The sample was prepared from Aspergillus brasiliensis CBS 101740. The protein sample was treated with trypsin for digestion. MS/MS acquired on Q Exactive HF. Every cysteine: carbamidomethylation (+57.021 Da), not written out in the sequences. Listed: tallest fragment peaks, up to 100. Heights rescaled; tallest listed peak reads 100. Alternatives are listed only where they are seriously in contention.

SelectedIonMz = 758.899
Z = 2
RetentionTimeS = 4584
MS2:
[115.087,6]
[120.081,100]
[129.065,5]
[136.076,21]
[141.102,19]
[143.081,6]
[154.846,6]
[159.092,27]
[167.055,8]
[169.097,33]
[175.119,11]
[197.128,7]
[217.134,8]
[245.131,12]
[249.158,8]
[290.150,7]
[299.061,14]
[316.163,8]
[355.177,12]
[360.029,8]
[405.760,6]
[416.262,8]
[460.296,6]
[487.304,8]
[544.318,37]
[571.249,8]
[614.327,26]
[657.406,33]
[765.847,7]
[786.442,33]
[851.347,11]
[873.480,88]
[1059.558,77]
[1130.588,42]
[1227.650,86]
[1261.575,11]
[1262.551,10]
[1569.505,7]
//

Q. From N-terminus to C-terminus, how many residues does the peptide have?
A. Its length is 14 residues.

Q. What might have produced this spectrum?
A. AAFPAWSELGALQR
Chance of being right: 99%

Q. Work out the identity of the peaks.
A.
immonium F 120.081
y_8 873.480
y_11 1227.650
y_9 1059.558
y_10 1130.588
y_5 544.318
y_7 786.442
PA internal 169.097
y_6 657.406
immonium W 159.092
y_11²⁺ 614.327
PA-CO internal 141.102
PAW internal 355.177
FP internal 245.131
y_1 175.119
FP-CO internal 217.134
AFP internal 316.163
y_3 416.262
PAWSE internal 571.249
y_4 487.304
b_3 290.150
a_2 115.087
b_2 143.081
GA internal 129.065

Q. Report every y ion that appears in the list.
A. y1, y3, y4, y5, y6, y7, y8, y9, y10 and y11.